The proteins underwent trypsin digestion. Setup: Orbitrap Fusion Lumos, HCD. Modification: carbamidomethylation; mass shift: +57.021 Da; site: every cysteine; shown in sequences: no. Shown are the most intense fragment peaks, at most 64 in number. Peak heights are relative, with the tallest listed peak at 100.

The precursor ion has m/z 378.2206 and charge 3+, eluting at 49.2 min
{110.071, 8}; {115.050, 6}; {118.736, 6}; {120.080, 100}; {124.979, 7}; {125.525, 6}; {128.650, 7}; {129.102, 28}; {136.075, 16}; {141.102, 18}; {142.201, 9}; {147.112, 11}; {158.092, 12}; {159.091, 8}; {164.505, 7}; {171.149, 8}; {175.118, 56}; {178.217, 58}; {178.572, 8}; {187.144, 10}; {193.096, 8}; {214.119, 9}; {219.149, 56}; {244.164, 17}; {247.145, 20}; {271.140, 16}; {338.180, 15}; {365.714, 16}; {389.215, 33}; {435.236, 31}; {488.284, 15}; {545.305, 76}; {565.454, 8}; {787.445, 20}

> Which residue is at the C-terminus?
Arginine (R).

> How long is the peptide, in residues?
Length: 9 residues.

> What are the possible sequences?
#1 FVVK(gg)GVVDR 0.99

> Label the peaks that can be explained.
mz,ion
175.12,y1+
389.22,y3+
488.28,y4+
545.31,y5+
787.45,y6+
247.15,b2+
158.09,y1-NH3+
219.15,a2+
120.08,imm(F)

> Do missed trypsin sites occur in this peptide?
Zero.

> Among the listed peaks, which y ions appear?
y1, y3, y4, y5 and y6.

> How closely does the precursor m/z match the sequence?
From the calculated m/z, 378.2206, an error of -0.1 ppm follows.

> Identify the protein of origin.
Sorting nexin-30 (SNX30, Q5VWJ9), residues 159 to 167.